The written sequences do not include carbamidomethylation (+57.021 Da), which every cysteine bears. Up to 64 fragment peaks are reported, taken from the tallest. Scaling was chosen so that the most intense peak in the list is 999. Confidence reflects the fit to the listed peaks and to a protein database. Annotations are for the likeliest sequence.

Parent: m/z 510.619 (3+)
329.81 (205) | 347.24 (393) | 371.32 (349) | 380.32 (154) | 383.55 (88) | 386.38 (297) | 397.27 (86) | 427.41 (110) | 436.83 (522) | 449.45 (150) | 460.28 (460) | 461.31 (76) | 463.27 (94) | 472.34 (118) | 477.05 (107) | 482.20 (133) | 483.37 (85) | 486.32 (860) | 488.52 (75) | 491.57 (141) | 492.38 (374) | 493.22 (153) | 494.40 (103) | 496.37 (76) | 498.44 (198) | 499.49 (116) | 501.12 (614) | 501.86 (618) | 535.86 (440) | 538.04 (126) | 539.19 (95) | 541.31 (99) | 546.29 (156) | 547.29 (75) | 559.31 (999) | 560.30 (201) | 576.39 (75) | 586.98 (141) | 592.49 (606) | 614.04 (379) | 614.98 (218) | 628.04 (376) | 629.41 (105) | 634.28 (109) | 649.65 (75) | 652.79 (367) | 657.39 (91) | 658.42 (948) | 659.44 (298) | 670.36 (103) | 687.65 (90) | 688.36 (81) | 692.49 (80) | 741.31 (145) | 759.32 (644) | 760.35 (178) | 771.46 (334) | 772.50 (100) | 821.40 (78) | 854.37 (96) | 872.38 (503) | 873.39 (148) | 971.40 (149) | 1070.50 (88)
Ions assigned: 347.24 = y3 | 460.28 = y4 | 559.31 = y5 | 658.42 = y6 | 329.81 = y6 2+ | 771.46 = y7 | 386.38 = y7 2+ | 472.34 = y9 2+ | 687.65 = y13 2+ | 688.36 = b7 | 759.32 = b8 | 380.32 = b8 2+ | 872.38 = b9 | 436.83 = b9 2+ | 971.40 = b10 | 486.32 = b10 2+ | 1070.50 = b11 | 535.86 = b11 2+ | 592.49 = b12 2+ | 628.04 = b13 2+ | 692.49 = b14 2+ | 541.31 = y5-H2O | 741.31 = b8-H2O | 371.32 = b8-H2O 2+ | 854.37 = b9-H2O | 461.31 = y4 M+1 | 560.30 = y5 M+1 | 659.44 = y6 M+1 | 760.35 = b8 M+1 | 772.50 = y7 M+1 | 873.39 = b9 M+1
Possible identities:
* VGEATETALVVLAEK (0.99)
Calculated monoisotopic mass: 1528.8348 Da

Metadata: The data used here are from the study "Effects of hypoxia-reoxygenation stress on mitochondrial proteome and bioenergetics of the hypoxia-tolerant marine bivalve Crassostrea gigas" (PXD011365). Species of origin: Magallana gigas. Experimental condition: material: gill mitochondria; extract: phosphoprotein-enriched mitochondrial proteins. The protease used was trypsin. Low-resolution MS/MS; allow 0.5 m/z on fragment masses.